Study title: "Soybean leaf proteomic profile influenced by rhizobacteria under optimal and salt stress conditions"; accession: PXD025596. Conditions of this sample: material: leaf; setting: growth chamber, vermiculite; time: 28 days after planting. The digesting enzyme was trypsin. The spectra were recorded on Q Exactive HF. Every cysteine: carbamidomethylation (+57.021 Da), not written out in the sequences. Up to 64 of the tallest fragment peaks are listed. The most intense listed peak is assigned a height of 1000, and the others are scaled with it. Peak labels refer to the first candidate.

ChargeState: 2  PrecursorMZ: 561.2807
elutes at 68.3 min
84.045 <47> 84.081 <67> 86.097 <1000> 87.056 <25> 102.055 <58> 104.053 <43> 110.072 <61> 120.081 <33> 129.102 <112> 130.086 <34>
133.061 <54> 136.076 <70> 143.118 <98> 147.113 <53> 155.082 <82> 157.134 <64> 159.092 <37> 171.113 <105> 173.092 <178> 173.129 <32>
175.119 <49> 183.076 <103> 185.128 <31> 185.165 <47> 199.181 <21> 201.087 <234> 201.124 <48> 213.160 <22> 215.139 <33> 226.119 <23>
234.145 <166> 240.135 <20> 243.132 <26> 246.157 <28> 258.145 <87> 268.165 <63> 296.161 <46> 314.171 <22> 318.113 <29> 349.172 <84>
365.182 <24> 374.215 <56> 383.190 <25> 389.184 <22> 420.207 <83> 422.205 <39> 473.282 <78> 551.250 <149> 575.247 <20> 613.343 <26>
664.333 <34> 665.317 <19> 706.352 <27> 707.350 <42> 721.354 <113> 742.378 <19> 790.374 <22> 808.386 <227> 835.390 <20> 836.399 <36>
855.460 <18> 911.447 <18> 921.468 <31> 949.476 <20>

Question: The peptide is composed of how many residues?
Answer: The peptide is 11 residues long.

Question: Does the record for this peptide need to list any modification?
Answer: Modifications to report: none.

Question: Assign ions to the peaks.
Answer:
147.113	y1+
234.145	y2+
349.172	y3+
420.207	y4+
551.250	y5+
664.333	y6+
721.354	y7+
808.386	y8+
921.468	y9+
201.087	b2+
314.171	b3+
129.102	y1-H2O+
130.086	y1-NH3+
790.374	y8-H2O+
183.076	b2-H2O+
296.161	b3-H2O+
383.190	b4-H2O+
102.055	a1+
173.092	a2+
143.118	int. GI-CO
157.134	int. AI-CO
171.113	int. GI
173.129	int. IS-CO
185.128	int. AI
201.124	int. IS
240.135	int. ISG-H2O
258.145	int. ISG
318.113	int. MAD
389.184	int. SGIM
84.045	immonium E-H2O
84.081	immonium K-NH3
86.097	immonium L/I
104.053	immonium M

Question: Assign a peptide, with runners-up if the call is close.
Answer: EAISGIMADSK - very high

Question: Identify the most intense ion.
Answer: The identity of the m/z 86.097 peak is immonium L/I: the immonium ion of leucine or isoleucine.

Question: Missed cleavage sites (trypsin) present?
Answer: None.

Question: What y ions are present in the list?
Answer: y1, y2, y3, y4, y5, y6, y7, y8 and y9.